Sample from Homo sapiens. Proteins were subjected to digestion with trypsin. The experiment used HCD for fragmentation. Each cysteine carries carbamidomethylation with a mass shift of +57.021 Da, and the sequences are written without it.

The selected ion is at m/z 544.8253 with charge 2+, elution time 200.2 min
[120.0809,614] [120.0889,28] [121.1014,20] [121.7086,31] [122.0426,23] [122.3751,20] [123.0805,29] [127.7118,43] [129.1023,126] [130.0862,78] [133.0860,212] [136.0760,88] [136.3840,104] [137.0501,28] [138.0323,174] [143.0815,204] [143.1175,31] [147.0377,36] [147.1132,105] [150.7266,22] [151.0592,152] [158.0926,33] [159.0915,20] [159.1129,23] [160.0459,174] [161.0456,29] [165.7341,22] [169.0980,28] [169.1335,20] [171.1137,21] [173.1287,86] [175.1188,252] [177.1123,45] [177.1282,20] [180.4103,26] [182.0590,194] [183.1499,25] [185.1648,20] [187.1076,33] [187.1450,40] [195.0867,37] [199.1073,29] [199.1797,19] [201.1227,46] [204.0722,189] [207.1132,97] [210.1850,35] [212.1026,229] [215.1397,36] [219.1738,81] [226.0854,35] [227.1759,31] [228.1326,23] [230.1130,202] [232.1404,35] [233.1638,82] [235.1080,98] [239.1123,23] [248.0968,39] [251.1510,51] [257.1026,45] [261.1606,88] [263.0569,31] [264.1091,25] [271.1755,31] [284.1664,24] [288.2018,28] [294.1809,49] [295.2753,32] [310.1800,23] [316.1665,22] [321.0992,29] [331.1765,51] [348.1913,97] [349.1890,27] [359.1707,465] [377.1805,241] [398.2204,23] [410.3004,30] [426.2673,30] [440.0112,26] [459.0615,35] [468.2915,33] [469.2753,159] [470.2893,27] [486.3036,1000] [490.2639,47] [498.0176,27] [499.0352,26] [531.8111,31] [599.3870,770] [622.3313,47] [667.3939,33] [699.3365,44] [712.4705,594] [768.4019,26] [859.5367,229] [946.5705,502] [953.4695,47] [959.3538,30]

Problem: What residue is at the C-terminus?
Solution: Arginine, written R.

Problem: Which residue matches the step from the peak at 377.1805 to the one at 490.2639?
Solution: It works out to 113.0834, which fits leucine or isoleucine (L/I) (residue mass 113.0841).

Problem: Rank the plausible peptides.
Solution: {"[Carbamyl]-VSFLLPTLR": "firm, 99%"}

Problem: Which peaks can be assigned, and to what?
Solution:
175.1188,y1 +R
288.2018,y2 +L
486.3036,y4 +PT
599.3870,y5 +L
712.4705,y6 +L
859.5367,y7 +F
946.5705,y8 +S
143.0815,b1 +[Carbamyl]-V
230.1130,b2 +S
377.1805,b3 +F
490.2639,b4 +L
158.0926,y1-NH3
271.1755,y2-NH3
468.2915,y4-H2O
469.2753,y4-NH3
212.1026,b2-H2O
359.1707,b3-H2O
349.1890,a3
171.1137,PT-CO internal
187.1450,TL-CO internal
199.1073,PT internal
199.1797,LL-CO internal
207.1132,SF-CO internal
215.1397,TL internal
227.1759,LL internal
233.1638,FL-CO internal
235.1080,SF internal
261.1606,FL internal
348.1913,SFL internal
120.0809,imm. F

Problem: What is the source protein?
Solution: Leucine-rich repeat and WD repeat-containing protein 1 (LRWD1, Q9UFC0), residues 112 to 120.

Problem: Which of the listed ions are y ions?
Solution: y1, y2, y4, y5, y6, y7 and y8.

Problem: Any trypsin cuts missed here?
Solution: Missed cleavages: none.

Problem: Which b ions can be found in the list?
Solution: b1, b2, b3 and b4.